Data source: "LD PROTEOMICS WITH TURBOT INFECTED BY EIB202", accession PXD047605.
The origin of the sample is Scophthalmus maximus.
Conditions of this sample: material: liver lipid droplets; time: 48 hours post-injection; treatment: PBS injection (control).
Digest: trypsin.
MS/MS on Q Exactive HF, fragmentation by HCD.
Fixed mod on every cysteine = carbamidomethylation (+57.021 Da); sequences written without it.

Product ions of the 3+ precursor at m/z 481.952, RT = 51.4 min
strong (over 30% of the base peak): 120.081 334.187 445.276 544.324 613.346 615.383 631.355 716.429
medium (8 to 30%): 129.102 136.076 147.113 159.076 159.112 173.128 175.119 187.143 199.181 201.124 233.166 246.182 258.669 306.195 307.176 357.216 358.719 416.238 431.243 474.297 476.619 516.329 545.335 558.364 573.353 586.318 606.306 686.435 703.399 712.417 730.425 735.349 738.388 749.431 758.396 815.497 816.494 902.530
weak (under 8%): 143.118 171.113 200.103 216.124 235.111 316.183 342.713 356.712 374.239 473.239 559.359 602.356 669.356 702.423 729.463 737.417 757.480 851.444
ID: KGAESLTALVLDVK - 90%
Mods: none
Elemental formula: C64H114N16O21
Intensity explained: 16%
Bonds covered: 8 of 13
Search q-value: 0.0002
Neutral mass: 1442.834 Da
Assignments: 147.113: y1, 246.182: y2, 474.297: y4, 573.353: y5, 686.435: y6, 757.480: y7, 473.239: b5, 586.318: b6, 758.396: b8, 129.102: y1-H2O, 120.081: b3-H2O^2+, 669.356: b7-H2O